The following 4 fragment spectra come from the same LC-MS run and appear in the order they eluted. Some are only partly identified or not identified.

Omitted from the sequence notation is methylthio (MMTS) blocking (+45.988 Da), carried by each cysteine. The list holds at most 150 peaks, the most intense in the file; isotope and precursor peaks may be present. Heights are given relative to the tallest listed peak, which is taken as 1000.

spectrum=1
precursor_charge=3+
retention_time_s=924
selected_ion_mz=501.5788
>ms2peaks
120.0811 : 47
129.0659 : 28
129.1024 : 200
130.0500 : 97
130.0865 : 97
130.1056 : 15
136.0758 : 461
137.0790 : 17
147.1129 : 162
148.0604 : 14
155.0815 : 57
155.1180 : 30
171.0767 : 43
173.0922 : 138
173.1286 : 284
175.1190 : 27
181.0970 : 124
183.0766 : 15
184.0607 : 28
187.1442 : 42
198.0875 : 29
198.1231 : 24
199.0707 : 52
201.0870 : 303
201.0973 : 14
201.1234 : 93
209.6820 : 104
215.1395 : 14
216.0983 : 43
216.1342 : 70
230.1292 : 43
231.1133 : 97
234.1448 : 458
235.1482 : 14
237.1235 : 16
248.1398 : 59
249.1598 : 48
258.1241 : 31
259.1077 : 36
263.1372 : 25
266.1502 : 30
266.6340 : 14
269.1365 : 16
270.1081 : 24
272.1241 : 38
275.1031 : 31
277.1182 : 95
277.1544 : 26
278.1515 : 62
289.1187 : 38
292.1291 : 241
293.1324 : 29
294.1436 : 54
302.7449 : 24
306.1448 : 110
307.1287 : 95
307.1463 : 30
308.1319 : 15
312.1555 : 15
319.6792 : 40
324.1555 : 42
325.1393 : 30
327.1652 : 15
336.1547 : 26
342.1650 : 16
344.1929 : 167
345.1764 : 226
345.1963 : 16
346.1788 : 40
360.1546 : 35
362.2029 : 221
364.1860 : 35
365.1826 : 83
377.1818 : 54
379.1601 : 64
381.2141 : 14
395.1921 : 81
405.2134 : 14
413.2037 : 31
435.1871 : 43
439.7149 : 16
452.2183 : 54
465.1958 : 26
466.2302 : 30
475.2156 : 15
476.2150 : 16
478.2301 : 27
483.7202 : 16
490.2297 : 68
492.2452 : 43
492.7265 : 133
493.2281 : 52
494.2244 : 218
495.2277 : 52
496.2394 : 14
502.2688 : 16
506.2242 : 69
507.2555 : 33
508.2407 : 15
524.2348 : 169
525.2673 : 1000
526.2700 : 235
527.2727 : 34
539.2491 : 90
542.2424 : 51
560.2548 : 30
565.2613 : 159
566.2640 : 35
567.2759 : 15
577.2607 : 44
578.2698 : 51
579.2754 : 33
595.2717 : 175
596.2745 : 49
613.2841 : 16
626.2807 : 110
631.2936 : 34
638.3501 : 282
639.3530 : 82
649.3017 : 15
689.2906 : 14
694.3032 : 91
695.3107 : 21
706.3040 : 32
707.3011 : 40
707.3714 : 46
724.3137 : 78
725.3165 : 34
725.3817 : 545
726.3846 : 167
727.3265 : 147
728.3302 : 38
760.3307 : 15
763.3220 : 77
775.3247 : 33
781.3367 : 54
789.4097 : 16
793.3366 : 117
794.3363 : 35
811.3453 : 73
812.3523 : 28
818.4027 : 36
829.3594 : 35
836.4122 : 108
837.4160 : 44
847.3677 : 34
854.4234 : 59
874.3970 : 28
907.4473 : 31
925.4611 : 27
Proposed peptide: SK(hex)AEAESLYQSK (confidence 0.90)
Precursor mass error: -0.1 ppm
Organism: Homo sapiens
Peak identities:
129.1024: y1-H2O
130.0865: y1-NH3
130.1056: y1-H2O 13C
136.0758: imm Y
137.0790: imm Y 13C
147.1129: y1
173.0922: y3-NH3^2+
173.1286: internal-SL-CO
183.0766: internal-AE-H2O
198.0875: internal-QS-H2O
201.0870: internal-AE
201.1234: internal-SL
216.0983: internal-QS
216.1342: y2-H2O
234.1448: y2
235.1482: y2 13C
249.1598: internal-LY-CO
263.1372: y4^2+
272.1241: internal-AEA
277.1544: internal-LY
292.1291: internal-YQ
293.1324: internal-YQ 13C
319.6792: y5^2+
344.1929: y3-H2O
345.1764: y3-NH3
345.1963: y3-H2O 13C
346.1788: internal-SLY-H2O
362.2029: y3
364.1860: internal-SLY
379.1601: internal-YQS
405.2134: internal-LYQ
492.2452: internal-SLYQ
493.2281: internal-ESLY
507.2555: y4-H2O
508.2407: y4-NH3
525.2673: y4
526.2700: y4 13C
527.2727: y4 13C2
560.2548: b4-H2O
578.2698: b4
579.2754: b4 13C
631.2936: b5-H2O
638.3501: y5
639.3530: y5 13C
649.3017: b5
707.3714: y6-H2O
725.3817: y6
726.3846: y6 13C
760.3307: b6-H2O
836.4122: y7-H2O
837.4160: y7-H2O 13C
847.3677: b7-H2O
854.4234: y7
907.4473: y8-H2O
925.4611: y8

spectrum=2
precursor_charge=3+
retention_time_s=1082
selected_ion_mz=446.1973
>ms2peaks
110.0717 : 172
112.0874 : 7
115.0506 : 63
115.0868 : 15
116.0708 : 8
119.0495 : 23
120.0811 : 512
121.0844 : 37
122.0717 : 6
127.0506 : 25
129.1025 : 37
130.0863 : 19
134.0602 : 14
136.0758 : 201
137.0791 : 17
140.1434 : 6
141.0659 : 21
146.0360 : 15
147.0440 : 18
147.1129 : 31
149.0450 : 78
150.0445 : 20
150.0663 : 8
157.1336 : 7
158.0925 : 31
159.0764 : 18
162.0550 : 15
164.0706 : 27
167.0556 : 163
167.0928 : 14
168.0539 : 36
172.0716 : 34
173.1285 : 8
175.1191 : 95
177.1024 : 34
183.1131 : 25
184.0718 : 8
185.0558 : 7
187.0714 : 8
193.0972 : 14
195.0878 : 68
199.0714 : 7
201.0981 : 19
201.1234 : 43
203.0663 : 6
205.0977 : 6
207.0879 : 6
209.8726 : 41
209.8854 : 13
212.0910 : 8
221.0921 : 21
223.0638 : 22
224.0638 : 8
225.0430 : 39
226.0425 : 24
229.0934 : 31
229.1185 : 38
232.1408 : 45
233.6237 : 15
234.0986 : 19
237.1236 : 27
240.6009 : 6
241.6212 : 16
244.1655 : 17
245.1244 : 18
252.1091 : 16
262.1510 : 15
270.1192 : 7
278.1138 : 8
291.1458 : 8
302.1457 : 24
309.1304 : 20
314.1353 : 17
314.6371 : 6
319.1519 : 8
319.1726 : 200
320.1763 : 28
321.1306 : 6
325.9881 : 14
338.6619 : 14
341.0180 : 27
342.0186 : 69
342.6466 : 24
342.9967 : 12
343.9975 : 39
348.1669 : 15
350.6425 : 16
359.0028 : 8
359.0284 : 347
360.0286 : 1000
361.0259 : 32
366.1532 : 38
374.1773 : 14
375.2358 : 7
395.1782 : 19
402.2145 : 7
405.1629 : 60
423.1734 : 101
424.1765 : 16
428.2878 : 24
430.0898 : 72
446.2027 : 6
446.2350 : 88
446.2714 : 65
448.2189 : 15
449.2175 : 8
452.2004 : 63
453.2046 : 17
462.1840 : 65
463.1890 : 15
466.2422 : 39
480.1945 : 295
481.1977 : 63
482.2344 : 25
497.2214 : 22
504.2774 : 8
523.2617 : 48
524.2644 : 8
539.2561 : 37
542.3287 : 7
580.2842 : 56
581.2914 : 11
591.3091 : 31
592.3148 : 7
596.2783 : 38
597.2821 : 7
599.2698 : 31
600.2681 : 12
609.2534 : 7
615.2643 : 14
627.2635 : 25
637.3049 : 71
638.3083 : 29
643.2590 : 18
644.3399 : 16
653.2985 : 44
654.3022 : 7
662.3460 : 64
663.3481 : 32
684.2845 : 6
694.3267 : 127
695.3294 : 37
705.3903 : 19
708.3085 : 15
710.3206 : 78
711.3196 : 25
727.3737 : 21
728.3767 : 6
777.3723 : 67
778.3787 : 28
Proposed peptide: no reliable match

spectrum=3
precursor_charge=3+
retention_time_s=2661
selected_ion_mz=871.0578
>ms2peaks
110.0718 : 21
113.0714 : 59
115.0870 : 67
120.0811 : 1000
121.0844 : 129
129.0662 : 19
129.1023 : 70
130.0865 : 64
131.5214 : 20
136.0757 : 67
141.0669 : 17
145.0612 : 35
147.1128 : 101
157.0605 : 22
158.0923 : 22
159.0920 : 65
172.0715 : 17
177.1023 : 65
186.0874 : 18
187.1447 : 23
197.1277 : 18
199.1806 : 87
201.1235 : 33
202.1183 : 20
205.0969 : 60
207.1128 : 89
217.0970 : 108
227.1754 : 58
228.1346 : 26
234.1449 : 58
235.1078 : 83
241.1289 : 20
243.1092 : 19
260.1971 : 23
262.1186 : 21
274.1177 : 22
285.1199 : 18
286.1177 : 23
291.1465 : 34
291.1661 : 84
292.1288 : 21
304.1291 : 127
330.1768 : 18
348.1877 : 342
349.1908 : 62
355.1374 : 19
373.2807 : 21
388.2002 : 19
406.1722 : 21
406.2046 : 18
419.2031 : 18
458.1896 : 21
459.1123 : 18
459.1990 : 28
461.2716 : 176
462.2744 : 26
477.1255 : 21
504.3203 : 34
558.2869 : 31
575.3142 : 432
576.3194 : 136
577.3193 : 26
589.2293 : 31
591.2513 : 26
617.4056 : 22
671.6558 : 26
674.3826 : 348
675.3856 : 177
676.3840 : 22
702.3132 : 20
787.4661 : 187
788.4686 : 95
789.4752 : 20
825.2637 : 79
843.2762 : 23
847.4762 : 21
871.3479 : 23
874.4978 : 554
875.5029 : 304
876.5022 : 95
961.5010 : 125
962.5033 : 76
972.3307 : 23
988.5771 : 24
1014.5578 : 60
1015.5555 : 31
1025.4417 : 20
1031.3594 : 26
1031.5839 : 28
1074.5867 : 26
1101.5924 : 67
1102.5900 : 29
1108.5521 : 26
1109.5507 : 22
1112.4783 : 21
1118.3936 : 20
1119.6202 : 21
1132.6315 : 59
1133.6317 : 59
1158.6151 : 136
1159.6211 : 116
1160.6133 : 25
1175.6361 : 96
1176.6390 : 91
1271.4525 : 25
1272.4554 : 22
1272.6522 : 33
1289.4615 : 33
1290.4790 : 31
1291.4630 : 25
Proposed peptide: FSSCGGGGGSFGAGGGFGSRSLVN(deam)LGGSK (confidence 0.85)
Precursor mass error: -2.9 ppm
Organism: Homo sapiens
Peak identities:
120.0811: imm F
121.0844: imm F 13C
129.0662: internal-GA
129.1023: y1-H2O
130.0865: y1-NH3
145.0612: internal-GS
147.1128: y1
172.0715: internal-GGG
177.1023: internal-FG-CO
186.0874: internal-GAG
201.1235: internal-SL
205.0969: internal-FG
207.1128: a2
217.0970: b2-H2O
228.1346: internal-LGG
234.1449: y2
235.1078: b2
243.1092: internal-GAGG
262.1186: internal-GGF
274.1177: internal-GSF-H2O
291.1661: y3
292.1288: internal-GSF
304.1291: b3-H2O
330.1768: y4-H2O
348.1877: y4
349.1908: y4 13C
461.2716: y5
462.2744: y5 13C
558.2869: y6-H2O
825.2637: b10-H2O
843.2762: b10
972.3307: b11-H2O
1014.5578: y10-NH3
1015.5555: y10-NH3 13C
1031.5839: y10
1101.5924: y11-NH3
1102.5900: y11-NH3 13C
1118.3936: b13
1158.6151: y12-NH3
1159.6211: y12-NH3 13C
1175.6361: y12
1176.6390: y12 13C
1271.4525: b16-H2O
1272.4554: b16-H2O 13C
1289.4615: b16

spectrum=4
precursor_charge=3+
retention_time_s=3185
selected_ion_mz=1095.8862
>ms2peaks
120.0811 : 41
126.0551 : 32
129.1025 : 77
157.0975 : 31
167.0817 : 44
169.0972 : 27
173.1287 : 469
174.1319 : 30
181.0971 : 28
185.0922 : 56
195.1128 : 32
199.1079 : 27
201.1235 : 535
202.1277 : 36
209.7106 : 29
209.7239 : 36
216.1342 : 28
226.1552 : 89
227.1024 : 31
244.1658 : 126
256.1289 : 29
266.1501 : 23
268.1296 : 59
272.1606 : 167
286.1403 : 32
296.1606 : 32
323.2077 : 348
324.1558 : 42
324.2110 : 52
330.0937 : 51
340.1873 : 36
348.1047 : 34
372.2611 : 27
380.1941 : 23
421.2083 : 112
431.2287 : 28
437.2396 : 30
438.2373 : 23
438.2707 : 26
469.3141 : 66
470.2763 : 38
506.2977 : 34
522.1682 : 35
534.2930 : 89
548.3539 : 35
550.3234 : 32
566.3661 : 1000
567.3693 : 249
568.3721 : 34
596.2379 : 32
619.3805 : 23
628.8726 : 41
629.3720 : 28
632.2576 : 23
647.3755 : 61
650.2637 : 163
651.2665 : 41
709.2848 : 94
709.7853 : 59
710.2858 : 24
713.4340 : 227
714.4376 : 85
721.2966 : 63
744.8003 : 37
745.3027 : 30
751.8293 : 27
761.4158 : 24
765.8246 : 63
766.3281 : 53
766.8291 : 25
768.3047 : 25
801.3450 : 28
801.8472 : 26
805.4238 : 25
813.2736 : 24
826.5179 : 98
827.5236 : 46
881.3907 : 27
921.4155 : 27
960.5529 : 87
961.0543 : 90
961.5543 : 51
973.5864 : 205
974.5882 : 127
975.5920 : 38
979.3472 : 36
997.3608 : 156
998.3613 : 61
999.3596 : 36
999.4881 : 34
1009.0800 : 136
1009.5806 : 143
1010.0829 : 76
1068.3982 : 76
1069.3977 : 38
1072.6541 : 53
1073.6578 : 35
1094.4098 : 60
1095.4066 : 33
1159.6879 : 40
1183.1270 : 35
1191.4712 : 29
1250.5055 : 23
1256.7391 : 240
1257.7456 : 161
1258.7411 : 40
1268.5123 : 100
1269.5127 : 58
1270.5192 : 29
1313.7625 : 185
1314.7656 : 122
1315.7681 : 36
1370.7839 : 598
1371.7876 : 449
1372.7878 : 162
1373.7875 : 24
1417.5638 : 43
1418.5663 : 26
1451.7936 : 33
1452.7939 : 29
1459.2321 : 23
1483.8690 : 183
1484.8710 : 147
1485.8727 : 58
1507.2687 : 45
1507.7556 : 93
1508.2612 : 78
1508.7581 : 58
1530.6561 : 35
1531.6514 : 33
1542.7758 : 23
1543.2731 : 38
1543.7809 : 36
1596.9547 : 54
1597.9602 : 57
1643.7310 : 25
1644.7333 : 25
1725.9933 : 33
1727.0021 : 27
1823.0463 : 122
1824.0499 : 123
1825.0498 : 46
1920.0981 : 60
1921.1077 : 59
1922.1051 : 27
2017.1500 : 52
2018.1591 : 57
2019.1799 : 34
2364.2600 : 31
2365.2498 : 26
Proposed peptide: TVAPSTCSKPTCPPPELLGGPSVFIFPPKPK with an M+1 precursor (confidence 0.90)
Peak identities:
120.0811: imm F
129.1025: y1-H2O
157.0975: internal-PS-CO
167.0817: internal-PS-H2O
169.0972: internal-AP
173.1287: a2
174.1319: a2 13C
181.0971: internal-PT-H2O
185.0922: internal-PS
195.1128: internal-PP
199.1079: internal-PT
201.1235: b2
202.1277: b2 13C
216.1342: internal-SK
226.1552: y2-H2O
227.1024: internal-PE
244.1658: y2
256.1289: internal-APS
268.1296: internal-PST-H2O
272.1606: b3
286.1403: internal-PST
323.2077: internal-PPK
324.1558: internal-PPE
324.2110: internal-PPK 13C
330.0937: internal-PTC-H2O
340.1873: internal-PEL
348.1047: internal-PTC
372.2611: y3
421.2083: internal-PPPE
431.2287: internal-PSVF
437.2396: internal-PPEL
438.2373: b5-H2O
469.3141: y4
470.2763: internal-FPPK
522.1682: internal-PSTCS
534.2930: internal-PPPEL
550.3234: internal-PPELL
566.3661: y5
567.3693: y5 13C
568.3721: y5 13C2
628.8726: y11^2+
629.3720: y11^2+ 13C
647.3755: internal-PPPELL
650.2637: internal-PSTCSK
651.2665: internal-PSTCSK 13C
713.4340: y6
714.4376: y6 13C
826.5179: y7
827.5236: y7 13C
921.4155: b9
960.5529: y18^2+
961.0543: y18^2+ 13C
961.5543: y18^2+ 13C2
973.5864: y8
974.5882: y8 13C
975.5920: y8 13C2
1009.0800: y19^2+
1009.5806: y19^2+ 13C
1010.0829: y19^2+ 13C2
1072.6541: y9
1073.6578: y9 13C
1159.6879: y10
1250.5055: b12-H2O
1256.7391: y11
1257.7456: y11 13C
1258.7411: y11 13C2
1268.5123: b12
1269.5127: b12 13C
1270.5192: b12 13C2
1313.7625: y12
1314.7656: y12 13C
1315.7681: y12 13C2
1370.7839: y13
1371.7876: y13 13C
1372.7878: y13 13C2
1373.7875: y13 13C3
1483.8690: y14
1484.8710: y14 13C
1485.8727: y14 13C2
1507.2687: y28^2+
1542.7758: y29^2+
1543.2731: y29^2+ 13C
1543.7809: y29^2+ 13C2
1596.9547: y15
1597.9602: y15 13C
1725.9933: y16
1727.0021: y16 13C
1823.0463: y17
1824.0499: y17 13C
1825.0498: y17 13C2
1920.0981: y18
1921.1077: y18 13C
1922.1051: y18 13C2
2017.1500: y19
2018.1591: y19 13C
2364.2600: y22
2365.2498: y22 13C

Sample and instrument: Organisms in this study: Caenorhabditis elegans and Homo sapiens. The sample: strain: HEK293; material: cells; genotype: HA::AdipoR2 stable expression; extract: anti-HA immunoprecipitate; method: Q Exactive HF, HCD. Protein digestion was performed with trypsin. The fragmentation method was HCD.